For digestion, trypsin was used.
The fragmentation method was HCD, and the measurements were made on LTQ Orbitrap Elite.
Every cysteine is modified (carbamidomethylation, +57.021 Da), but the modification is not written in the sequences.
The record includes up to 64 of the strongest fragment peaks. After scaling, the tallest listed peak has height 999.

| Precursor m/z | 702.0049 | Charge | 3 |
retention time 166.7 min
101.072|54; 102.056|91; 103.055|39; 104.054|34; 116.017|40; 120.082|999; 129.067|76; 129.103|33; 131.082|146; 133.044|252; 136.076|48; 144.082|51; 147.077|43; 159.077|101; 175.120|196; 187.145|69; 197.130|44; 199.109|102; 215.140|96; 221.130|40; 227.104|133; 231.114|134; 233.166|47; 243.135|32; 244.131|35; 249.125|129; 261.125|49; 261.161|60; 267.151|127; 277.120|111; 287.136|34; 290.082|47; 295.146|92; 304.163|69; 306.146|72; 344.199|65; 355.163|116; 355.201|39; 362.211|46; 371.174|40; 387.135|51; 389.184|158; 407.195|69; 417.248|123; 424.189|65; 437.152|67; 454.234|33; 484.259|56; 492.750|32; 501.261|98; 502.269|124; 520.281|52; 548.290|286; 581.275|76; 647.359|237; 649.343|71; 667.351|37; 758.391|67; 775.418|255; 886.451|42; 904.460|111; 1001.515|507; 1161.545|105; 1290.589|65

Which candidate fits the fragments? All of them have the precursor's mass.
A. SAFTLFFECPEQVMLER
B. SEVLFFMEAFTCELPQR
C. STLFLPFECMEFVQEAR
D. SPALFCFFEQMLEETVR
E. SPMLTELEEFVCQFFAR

Answer: A, SAFTLFFECPEQVMLER. Matched b and y ions: 17 for A, 1 for B, 1 for C, 1 for D and 1 for E.

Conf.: very strong
Explained peaks: 101.072 -> Imm-Q, 102.056 -> Imm-E, 104.054 -> Imm-M, 120.082 -> Imm-F, 131.082 -> a2, 133.044 -> Imm-C(cam), 159.077 -> b2, 175.120 -> y1, 187.145 -> internal TL-CO, 197.130 -> internal TL-H2O, 199.109 -> internal PE-CO, 215.140 -> internal TL, 221.130 -> internal FT-CO, 227.104 -> internal PE, 231.114 -> internal FT-H2O, 233.166 -> internal LF-CO, 243.135 -> internal LE, 249.125 -> internal FT, 261.161 -> internal LF, 267.151 -> internal FF-CO, 277.120 -> internal FE, 287.136 -> y2-NH3, 290.082 -> internal EC, 295.146 -> internal FF, 304.163 -> y2, 306.146 -> b3, 344.199 -> internal FTL-H2O, 355.163 -> internal PEQ, 362.211 -> internal FTL, 387.135 -> internal ECP, 389.184 -> b4-H2O, 407.195 -> b4, 417.248 -> y3, 424.189 -> internal FFE, 437.152 -> internal FEC, 454.234 -> internal PEQV, 492.750 -> y8-NH3²⁺, 501.261 -> y8²⁺, 502.269 -> b5-H2O, 520.281 -> b5, 548.290 -> y4, 581.275 -> y9²⁺, 647.359 -> y5, 649.343 -> b6-H2O, 667.351 -> b6, 758.391 -> y6-NH3, 775.418 -> y6, 886.451 -> y7-H2O, 904.460 -> y7, 1001.515 -> y8, 1161.545 -> y9, 1290.589 -> y10